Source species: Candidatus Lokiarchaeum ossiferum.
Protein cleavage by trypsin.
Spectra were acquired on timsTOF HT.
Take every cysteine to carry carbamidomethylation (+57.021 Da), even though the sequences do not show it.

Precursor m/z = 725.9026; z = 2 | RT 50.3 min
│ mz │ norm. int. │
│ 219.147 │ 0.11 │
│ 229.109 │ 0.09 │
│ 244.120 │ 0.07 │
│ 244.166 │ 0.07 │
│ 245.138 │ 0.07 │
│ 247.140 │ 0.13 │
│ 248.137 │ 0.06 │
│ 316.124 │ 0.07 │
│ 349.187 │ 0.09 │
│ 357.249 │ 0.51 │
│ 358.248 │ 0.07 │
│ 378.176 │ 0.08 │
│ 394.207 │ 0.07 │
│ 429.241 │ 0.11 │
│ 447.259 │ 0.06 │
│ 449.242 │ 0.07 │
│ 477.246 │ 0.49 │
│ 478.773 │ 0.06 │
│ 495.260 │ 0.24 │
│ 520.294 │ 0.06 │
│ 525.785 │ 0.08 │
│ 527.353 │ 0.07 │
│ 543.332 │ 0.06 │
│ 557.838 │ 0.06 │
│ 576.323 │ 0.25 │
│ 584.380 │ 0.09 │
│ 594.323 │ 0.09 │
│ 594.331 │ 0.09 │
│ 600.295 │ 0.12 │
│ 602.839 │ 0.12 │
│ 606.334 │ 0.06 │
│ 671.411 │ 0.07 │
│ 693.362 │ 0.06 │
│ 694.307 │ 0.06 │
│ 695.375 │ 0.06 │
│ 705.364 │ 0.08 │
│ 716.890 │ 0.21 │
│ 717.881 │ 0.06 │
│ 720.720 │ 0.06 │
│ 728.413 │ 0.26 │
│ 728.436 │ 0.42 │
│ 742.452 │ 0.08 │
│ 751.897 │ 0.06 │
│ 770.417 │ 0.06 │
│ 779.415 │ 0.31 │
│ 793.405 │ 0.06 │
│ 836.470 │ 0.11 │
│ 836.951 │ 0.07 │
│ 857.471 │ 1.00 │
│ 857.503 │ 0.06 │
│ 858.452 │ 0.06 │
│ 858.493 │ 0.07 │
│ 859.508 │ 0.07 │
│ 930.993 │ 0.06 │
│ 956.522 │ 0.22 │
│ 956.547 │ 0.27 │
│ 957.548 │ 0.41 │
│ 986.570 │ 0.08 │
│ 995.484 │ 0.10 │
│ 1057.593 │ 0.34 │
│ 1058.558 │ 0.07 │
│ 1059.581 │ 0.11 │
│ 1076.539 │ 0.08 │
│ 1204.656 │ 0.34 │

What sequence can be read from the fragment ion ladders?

The precursor's neutral mass is 1449.791 Da, given m/z 725.9026 and charge 2+.

Beginning at water plus a proton (19.018), read the y ions from the C-terminus:
y? 357.249: +338.231 = a gap, left open
y? 527.353: +170.104 = maybe A + V, or G + L/I; order not shown
y? 584.380: +57.027 = G
y? 671.411: +87.031 = S
y? 728.436: +57.025 = G
y? 857.471: +129.035 = E
y? 956.547: +99.076 = V
y? 1057.593: +101.046 = T
y? 1204.656: +147.063 = F
Taking the last y ion from MH+ leaves 246.14 = maybe F + V; order not shown

The b series goes from the N-terminus, and its starting value is a proton (1.007):
b2 247.140: +246.133 = maybe F + V; order not shown
b3 394.207: +147.067 = F
b4 495.260: +101.053 = T
b5 594.331: +99.071 = V
b? 995.484: +401.153 = a gap, left open

Across the two ladders, b 995.484 to the complement of y 527.353: 71.03 = A
Across the two ladders, b 995.484 to the complement of y 357.249: 99.07 = V

What the steps support is <246.133>FTVEGSGAV<338.231>; they leave the rest open.

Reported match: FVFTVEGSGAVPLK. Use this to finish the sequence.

246.133 Da is FV, whose residues add up to 246.137.
338.231 Da is PLK, whose residues add up to 338.232.
Total: 1449.787 Da calculated, 1449.791 Da from the precursor.

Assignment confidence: 99%
Fragment annotation:
357.249 → y3
527.353 → y5
584.380 → y6
671.411 → y7
728.436 → y8
857.471 → y9
429.241 → y9^2+
956.547 → y10
478.773 → y10^2+
1057.593 → y11
1204.656 → y12
602.839 → y12^2+
247.140 → b2
394.207 → b3
495.260 → b4
594.331 → b5
995.484 → b10
520.294 → y11-H2O^2+
594.323 → y12-NH3^2+
477.246 → b4-H2O
576.323 → b5-H2O
705.364 → b6-H2O
1076.539 → b11-H2O
219.147 → a2
716.890 → parent-H2O^2+
447.259 → internal VFTV